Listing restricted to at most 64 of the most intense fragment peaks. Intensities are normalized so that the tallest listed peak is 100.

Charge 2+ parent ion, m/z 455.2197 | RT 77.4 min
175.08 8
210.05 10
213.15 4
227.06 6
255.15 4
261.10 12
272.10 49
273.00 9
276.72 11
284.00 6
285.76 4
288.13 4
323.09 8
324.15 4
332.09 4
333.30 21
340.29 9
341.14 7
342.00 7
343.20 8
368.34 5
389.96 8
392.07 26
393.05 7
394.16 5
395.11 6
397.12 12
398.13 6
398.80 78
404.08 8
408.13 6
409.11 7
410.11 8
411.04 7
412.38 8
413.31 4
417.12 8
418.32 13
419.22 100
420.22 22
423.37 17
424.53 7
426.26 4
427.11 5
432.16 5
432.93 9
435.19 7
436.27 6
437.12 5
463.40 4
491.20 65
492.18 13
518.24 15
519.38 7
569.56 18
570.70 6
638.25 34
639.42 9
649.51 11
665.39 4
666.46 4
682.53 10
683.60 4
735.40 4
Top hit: (+42.01)-AMM(+15.99)VFPR
Conf.: fairly high
Alternative assignments: (+42.01)-AM(+15.99)MVFPR (very low)
The peaks do not settle the modification site.
Mods: acetylation on the N-terminus and oxidation on M3
Chemical formula: C40H64N10O10S2
Precursor mass error: +0.0 ppm
Matched intensity: 57%
Bond coverage: 6 of 6
Source protein: Kinesin light chain 2 (KLC2, Q9H0B6)
Position in protein: 2-8
Organism: Homo sapiens
Order taken from the database: none
Fragment assignments for the leading candidate: 419.22 (y(3)), 398.80 (y(6)^2), 491.20 (b(4)), 272.10 (y(2)), 638.25 (b(5)), 392.07 (b(3)), 420.22 (y(3)+i), 333.30 (y(5)^2), 518.24 (y(4)), 492.18 (b(4)+i), 639.42 (b(5)+i), 175.08 (y(1)), 393.05 (b(3)+i), 227.06 (b(2)-H2O), 735.40 (b(6)), 665.39 (y(5)), 255.15 (y(2)-NH3)

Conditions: The sample was obtained from Homo sapiens. Sample details: strain: 38HK (HPV38 E6/E7-transformed keratinocytes); material: nuclear protein extract; extract: tandem affinity purification (IgG then calmodulin). enzyme=trypsin. Instrument: LTQ Orbitrap Elite; fragmentation: CID. Fragment masses are of low resolution, good to about 0.5 m/z.